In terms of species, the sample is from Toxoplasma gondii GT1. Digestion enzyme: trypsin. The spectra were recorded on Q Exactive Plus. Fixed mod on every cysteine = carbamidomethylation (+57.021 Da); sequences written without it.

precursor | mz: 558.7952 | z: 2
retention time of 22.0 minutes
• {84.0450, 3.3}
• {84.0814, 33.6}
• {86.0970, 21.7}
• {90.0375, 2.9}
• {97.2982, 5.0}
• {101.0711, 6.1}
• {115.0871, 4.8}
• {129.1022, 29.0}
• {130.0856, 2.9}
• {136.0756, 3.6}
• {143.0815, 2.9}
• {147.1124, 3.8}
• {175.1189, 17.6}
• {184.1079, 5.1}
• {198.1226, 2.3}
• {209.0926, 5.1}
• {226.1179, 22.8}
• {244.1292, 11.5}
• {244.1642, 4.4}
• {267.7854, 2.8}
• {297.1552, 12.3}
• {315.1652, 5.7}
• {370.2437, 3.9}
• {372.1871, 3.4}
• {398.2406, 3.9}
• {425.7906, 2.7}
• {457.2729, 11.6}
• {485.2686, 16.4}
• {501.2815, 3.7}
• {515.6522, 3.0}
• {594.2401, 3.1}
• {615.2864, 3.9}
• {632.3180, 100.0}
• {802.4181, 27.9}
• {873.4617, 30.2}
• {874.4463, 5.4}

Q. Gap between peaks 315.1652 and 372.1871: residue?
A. Peak-to-peak difference 57.0219; matches glycine (G), residue mass 57.0215.

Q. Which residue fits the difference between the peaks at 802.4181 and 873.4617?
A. The interval measures 71.0436 and matches alanine (A), residue mass 71.0371.

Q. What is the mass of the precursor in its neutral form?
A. Take the m/z, subtract 1.00728, multiply what remains by 2, and you get 1115.576 Da.

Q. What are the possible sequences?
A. DKAGIPVTCR, high

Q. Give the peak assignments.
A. Imm-K-NH3 at 84.0814, Imm-L/I at 86.0970, y1 at 175.1189, b2-H2O at 226.1179, b2 at 244.1292, b3-H2O at 297.1552, b3 at 315.1652, int KAGI at 370.2437, b4 at 372.1871, a5 at 457.2729, b5 at 485.2686, y9++ at 501.2815, y5-NH3 at 615.2864, y5 at 632.3180, y7 at 802.4181, y8 at 873.4617

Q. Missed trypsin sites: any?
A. 1, namely after K2.

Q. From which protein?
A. Putative peroxiredoxin 6 (TGGT1_309210, S7W128), residues 299 to 308.